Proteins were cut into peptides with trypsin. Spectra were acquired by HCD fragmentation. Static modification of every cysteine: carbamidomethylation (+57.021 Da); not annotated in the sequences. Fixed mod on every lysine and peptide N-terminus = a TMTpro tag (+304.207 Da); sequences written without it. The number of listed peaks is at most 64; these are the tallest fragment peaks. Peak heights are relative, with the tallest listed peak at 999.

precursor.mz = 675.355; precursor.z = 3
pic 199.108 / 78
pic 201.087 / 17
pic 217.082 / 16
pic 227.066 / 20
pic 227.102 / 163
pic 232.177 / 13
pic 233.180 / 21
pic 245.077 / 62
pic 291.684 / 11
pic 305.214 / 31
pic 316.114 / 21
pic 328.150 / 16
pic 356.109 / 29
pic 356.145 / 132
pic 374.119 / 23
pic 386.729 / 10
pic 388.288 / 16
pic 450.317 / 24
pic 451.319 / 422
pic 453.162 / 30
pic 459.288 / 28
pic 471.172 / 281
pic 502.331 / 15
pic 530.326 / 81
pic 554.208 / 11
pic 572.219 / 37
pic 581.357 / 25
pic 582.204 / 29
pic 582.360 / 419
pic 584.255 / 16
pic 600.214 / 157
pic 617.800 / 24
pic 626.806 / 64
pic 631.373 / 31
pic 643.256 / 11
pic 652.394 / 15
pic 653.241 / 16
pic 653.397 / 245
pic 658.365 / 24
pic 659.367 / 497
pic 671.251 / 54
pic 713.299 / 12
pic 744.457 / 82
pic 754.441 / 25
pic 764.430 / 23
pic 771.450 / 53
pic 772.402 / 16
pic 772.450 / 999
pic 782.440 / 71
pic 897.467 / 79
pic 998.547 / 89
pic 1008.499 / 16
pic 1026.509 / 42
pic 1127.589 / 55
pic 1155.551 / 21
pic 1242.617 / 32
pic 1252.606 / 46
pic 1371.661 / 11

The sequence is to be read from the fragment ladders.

Precursor m/z 675.355 at 3+ works out to 2023.043 Da neutral mass.

y series, reading in from the C-terminus, initial value water plus a proton (19.018):
y1 451.319: +432.301 = K(+304.21)
y2 582.360: +131.041 = M
y3 653.397: +71.037 = A
y4 782.440: +129.043 = E
y5 897.467: +115.027 = D
y6 1026.509: +129.042 = E
y7 1155.551: +129.042 = E
y8 1252.606: +97.055 = P
From the last y ion up to MH+: 771.44 = a gap (residues unknown)

b series, read from the N-terminus, beginning at a proton (1.007):
b2 459.288: +458.281 = maybe G + P, after taking off the terminal +304.21; order not shown
b3 530.326: +71.038 = A
b4 659.367: +129.041 = E
b5 772.450: +113.083 = L/I
b7 998.547: +226.097 = maybe E + P; order not shown
b8 1127.589: +129.042 = E
b9 1242.617: +115.028 = D
b10 1371.661: +129.044 = E
Difference between MH+ less water and the last b ion: 634.38 = a gap (residues unknown)

Together the steps give <gap 458.281>AELPEEDEAMK, with each open stretch written as its mass. L stands for leucine or isoleucine, which have the same mass.

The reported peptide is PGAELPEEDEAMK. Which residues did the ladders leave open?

[TMTpro]-PG accounts for the 458.281 gap (calc. 458.281).
Whole peptide: calculated 2023.043 Da, measured 2023.043.

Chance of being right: 99%
Peak assignments:
772.450,b5
659.367,b4
451.319,y1
582.360,y2
471.172,int. PEED
653.397,y3
227.102,int. PE
600.214,int. PEEDE
356.145,int. PEE
998.547,b7
744.457,a5
530.326,b3
897.467,y5
199.108,int. PE-CO
782.440,y4
626.806,y8 2+
245.077,int. ED
1127.589,b8
671.251,int. PEEDEA
1252.606,y8
1026.509,y6
1242.617,b9
631.373,a4
305.214,tag ion
356.109,int. EED-H2O
459.288,b2
754.441,b5-H2O
617.800,y8-H2O 2+
764.430,y4-H2O
374.119,int. EED
1155.551,y7
316.114,int. DEA
227.066,int. ED-H2O
201.087,int. AE
217.082,int. ED-CO
1008.499,y6-H2O
502.331,a3
1371.661,b10
291.684,y2 2+